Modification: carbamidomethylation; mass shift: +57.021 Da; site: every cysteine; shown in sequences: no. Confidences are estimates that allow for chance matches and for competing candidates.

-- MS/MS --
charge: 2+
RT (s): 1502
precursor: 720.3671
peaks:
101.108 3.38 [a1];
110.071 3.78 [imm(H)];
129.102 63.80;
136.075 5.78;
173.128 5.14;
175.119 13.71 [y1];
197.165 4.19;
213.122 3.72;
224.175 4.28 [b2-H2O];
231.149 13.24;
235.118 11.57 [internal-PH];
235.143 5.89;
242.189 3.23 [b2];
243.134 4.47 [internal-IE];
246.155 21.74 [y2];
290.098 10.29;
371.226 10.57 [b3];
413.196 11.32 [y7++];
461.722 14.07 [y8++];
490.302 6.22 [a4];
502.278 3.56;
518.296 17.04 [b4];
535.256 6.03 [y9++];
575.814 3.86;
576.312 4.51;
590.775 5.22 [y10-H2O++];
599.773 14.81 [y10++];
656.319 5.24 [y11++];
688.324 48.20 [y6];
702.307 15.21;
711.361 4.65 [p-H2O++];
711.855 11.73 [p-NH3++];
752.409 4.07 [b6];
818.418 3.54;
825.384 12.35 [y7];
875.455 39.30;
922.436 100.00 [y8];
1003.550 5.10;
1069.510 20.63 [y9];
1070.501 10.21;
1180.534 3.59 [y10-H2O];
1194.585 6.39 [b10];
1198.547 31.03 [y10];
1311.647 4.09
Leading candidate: KIEFPHPSEEAR
Confidence: high
Formula: C64H98N18O20
Precursor mass error: -0.6 ppm
Intensity explained: 66%
Cleavages seen: 8 of 11
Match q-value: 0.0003

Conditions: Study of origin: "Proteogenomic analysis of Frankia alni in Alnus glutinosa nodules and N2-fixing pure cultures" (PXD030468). Experimental condition: organism: Frankia alni; strain: ACN14a. The digest was prepared with trypsin. Acquisition instrument: Q Exactive HF.